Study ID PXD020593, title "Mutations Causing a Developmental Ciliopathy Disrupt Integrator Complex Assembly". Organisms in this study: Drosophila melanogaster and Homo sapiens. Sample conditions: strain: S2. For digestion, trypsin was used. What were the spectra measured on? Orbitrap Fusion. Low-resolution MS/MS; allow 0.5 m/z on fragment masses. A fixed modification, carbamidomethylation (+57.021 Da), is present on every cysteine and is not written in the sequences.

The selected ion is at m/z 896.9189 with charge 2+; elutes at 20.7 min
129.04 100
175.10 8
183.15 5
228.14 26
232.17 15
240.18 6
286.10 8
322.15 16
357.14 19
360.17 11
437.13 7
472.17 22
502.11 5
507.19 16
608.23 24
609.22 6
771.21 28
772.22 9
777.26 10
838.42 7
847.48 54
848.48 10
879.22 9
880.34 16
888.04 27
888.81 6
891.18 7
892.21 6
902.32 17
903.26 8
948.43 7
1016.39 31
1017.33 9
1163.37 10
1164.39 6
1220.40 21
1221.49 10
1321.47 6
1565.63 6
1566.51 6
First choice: VKEDTGFNMYTFQGR 99%
PTMs: none | Calculated monoisotopic mass: 1791.8250 Da | Bond coverage: 14 of 14 | Organism: Drosophila melanogaster
Matched peaks:
- y1, 175.10
- y2, 232.17
- y3, 360.17
- y4, 507.19
- y5, 608.23
- y6, 771.21
- y7, 902.32
- y8, 1016.39
- y9, 1163.37
- y10, 1220.40
- y11, 1321.47
- y13, 1565.63
- y14(2+), 847.48
- b2, 228.14
- b3, 357.14
- b4, 472.17
- b7, 777.26
- b8, 891.18
- y14-H2O(2+), 838.42
- b8-H2O(2+), 437.13
- precursor-H2O(2+), 888.04
- y5 13C, 609.22
- y6 13C, 772.22
- y7 13C, 903.26
- y8 13C, 1017.33
- y9 13C, 1164.39
- y10 13C, 1221.49
- y13 13C, 1566.51